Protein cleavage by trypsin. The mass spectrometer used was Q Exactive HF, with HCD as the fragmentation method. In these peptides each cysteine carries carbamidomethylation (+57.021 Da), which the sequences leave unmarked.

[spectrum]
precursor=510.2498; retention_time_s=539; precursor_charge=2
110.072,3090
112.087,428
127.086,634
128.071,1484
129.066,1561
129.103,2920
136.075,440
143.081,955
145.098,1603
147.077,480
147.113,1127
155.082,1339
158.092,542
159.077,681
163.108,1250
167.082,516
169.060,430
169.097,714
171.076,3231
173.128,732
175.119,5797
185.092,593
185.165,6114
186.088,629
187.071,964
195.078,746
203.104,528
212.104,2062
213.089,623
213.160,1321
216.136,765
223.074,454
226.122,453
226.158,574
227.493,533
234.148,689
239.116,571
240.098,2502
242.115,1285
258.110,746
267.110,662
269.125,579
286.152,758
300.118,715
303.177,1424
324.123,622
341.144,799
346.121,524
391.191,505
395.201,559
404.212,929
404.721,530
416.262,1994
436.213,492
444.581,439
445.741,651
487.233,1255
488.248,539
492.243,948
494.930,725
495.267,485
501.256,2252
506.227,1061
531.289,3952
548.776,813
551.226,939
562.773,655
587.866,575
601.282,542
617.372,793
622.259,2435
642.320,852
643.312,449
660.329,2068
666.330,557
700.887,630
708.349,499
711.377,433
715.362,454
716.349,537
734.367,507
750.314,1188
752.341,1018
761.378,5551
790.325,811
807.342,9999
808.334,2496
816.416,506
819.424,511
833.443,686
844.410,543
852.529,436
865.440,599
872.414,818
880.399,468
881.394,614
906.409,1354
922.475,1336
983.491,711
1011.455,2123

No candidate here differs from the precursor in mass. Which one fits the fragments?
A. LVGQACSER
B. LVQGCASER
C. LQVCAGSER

A, LVGQACSER. Totals of matched b and y ions: 9 for A, 7 for B and 5 for C.

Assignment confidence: secure, 99%
Annotation: y1 (175.119) | y3 (391.191) | y4 (551.226) | y5 (622.259) | y6 (750.314) | y7 (807.342) | y8 (906.409) | b2 (213.160) | b7 (716.349) | y1-17 (158.092) | y2-18 (286.152) | y4-18^2 (267.110) | y7-17 (790.325) | a2 (185.165) | R-17 immonium (112.087)
Probably mixed in: EQTEDLQR/2 at m/z 509.74, with b2 (258.110) | y2 (303.177) | y3 (416.262) | y4 (531.289) | y5 (660.329) | y6 (761.378)